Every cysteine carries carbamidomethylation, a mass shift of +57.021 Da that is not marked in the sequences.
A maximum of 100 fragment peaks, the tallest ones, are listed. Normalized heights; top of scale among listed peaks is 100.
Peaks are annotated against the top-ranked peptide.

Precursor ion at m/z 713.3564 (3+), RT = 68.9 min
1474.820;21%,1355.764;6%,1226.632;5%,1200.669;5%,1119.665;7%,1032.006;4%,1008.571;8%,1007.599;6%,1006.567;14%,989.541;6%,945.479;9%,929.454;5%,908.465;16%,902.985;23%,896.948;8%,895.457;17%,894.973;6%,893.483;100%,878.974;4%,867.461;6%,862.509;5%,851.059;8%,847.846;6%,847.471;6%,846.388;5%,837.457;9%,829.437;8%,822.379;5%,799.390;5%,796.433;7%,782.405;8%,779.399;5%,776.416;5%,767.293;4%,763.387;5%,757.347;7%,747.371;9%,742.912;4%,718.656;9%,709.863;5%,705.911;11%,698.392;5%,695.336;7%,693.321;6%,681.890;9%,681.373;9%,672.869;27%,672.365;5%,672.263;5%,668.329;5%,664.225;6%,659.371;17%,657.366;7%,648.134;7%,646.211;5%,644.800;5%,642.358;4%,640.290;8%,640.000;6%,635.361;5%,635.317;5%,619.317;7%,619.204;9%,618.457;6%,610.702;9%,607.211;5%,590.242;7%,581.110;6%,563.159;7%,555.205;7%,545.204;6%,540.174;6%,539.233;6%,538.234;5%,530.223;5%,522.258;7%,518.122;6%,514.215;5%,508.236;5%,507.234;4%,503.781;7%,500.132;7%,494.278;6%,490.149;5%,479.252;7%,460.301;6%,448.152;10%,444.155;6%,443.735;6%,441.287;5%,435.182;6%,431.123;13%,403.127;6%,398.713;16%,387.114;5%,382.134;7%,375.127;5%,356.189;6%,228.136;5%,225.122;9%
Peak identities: {"659.371": "y6+", "796.433": "y7+", "398.713": "y7++", "893.483": "y8+", "1006.567": "y9+", "503.781": "y9++", "1119.665": "y10+", "681.373": "y12++", "1474.820": "y13+", "902.985": "y16++", "448.152": "b4+", "664.225": "b6+", "642.358": "y6-NH3+", "779.399": "y7-NH3+", "989.541": "y9-NH3+", "672.365": "y12-H2O++", "672.869": "y12-NH3++", "837.457": "y15-NH3++", "431.123": "b4-NH3+", "646.211": "b6-H2O+", "619.317": "int. PHAEAI"}
Best match: SDMNSEIQNILPHAEAIQK
Match confidence: confident, 99%
Chemical formula: C90H148N26O32S | Backbone bonds with an ion: 9 of 18

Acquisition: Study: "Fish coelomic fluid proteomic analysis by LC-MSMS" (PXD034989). enzyme=trypsin. MS used: timsTOF Pro.